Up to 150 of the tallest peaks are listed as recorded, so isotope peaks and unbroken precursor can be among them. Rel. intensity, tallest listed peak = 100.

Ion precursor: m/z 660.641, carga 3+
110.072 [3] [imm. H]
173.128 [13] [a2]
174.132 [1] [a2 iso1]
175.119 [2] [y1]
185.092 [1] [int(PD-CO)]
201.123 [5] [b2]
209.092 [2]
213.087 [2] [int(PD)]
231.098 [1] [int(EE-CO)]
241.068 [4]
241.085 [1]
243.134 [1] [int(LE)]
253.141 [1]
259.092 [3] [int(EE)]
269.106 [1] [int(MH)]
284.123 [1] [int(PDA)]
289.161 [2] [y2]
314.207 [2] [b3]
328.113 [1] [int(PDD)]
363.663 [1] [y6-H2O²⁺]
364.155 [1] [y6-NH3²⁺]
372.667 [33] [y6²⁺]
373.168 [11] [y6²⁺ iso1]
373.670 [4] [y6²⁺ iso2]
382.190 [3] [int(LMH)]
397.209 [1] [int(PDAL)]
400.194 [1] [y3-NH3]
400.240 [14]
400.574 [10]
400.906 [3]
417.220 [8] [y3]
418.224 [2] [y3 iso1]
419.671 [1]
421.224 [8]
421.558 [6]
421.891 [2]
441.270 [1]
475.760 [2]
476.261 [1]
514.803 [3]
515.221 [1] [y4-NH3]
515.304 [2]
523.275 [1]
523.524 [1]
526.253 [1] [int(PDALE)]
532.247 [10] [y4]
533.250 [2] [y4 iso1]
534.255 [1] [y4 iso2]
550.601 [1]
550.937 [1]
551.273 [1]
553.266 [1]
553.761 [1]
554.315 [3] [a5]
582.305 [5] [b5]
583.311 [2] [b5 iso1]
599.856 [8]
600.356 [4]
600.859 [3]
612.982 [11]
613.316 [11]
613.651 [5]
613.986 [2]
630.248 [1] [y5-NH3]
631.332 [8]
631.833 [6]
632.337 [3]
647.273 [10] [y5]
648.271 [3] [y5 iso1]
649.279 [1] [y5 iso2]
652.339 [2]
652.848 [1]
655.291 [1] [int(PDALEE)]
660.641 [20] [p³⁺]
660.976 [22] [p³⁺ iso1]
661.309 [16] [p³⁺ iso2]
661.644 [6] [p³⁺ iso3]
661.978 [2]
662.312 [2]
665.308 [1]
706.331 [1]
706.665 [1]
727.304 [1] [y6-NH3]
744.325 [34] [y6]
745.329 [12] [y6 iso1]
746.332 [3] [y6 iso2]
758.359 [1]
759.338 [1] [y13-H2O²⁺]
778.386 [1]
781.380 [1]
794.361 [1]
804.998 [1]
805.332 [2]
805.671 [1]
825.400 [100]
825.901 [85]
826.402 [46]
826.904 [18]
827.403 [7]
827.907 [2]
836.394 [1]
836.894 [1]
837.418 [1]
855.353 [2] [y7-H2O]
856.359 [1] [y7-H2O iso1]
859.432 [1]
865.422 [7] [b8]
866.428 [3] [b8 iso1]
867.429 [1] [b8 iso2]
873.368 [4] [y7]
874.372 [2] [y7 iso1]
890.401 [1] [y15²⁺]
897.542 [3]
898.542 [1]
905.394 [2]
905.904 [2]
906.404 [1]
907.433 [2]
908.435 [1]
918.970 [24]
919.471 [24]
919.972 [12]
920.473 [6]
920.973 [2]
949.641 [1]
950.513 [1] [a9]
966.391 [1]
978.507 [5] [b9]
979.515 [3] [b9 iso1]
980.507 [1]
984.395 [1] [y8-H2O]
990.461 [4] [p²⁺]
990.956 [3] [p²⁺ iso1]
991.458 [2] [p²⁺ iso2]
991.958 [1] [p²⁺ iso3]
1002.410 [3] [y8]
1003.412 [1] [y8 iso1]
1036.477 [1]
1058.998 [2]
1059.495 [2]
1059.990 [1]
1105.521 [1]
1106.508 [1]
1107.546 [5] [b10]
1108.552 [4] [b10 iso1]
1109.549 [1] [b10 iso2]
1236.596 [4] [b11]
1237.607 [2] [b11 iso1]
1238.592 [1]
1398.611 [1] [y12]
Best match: SLLMHPDALEEPDDQNR, 0.99
Mods: none | Elemental formula: C82H130N24O31S | Monoisotopic mass: 1978.9055 Da | Explained intensity: 39% | Backbone bonds with an ion: 12 of 16 | Species: Homo sapiens | Order not fixed by the main ion series: S1-L2, M4-H5, P6-A8

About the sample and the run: Sample: Homo sapiens. Fragmentation | HCD.